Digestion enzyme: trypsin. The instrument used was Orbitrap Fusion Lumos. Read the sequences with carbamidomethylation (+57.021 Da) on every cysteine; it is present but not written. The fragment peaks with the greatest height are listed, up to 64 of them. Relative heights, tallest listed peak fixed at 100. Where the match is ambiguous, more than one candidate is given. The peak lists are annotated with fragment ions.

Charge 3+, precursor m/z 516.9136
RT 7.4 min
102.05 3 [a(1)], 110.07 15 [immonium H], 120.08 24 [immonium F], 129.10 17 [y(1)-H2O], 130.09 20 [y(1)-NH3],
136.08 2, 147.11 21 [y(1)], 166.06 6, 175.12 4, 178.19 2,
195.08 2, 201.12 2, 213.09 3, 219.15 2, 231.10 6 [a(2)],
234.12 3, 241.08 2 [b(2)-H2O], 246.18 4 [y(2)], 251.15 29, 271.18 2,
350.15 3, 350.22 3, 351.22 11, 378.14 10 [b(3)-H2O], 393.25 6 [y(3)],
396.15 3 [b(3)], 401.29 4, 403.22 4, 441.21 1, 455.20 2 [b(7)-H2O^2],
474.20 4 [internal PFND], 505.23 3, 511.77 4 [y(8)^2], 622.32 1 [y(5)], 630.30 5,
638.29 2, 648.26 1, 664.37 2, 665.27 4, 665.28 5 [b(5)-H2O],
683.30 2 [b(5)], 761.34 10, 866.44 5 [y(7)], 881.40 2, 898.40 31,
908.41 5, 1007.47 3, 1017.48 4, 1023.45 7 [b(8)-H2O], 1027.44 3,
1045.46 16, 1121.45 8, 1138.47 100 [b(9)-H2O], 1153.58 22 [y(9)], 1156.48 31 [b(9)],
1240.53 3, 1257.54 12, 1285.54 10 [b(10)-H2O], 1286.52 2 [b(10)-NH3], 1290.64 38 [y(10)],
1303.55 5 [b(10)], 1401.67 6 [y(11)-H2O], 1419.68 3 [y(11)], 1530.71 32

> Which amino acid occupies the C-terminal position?
K, that is, lysine.

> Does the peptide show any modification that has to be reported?
Nope.

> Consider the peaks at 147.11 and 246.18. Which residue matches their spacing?
For a gap of 99.07, the match is valine (V), with residue mass 99.07.

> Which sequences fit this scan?
EEHMRPFNDFVK
Confidence in the match: almost certain, 99%

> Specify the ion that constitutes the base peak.
m/z 1138.47 is due to b(9)-H2O, that is, the first 9 residues (EEHMRPFND), charge 1+ after loss of water.

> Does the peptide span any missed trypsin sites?
No.

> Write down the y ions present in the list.
y1, y2, y3, y5, y7, y8, y9, y10 and y11.

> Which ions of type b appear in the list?
b3, b5, b9 and b10.